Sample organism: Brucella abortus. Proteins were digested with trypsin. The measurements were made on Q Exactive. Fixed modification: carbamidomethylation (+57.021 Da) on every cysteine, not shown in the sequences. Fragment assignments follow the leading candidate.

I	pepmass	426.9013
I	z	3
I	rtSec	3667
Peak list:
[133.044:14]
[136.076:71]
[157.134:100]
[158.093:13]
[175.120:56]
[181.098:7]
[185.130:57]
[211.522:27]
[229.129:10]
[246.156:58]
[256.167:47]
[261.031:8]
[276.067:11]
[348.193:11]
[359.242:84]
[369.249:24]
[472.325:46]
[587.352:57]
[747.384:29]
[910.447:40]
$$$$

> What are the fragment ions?
C(cam) immonium 133.04, Y immonium 136.08, a2 157.13, y1-NH3 158.09, y1 175.12, b2 185.13, y2-NH3 229.13, y2 246.16, b3 256.17, internal CD 276.07, internal ALY 348.19, y3 359.24, b4 369.25, y4 472.33, y5 587.35, y6 747.38, y7 910.45

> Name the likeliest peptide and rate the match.
AIALYCDLIAR (0.99)

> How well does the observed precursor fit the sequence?
Error +1.5 ppm vs. calculated m/z 426.9007.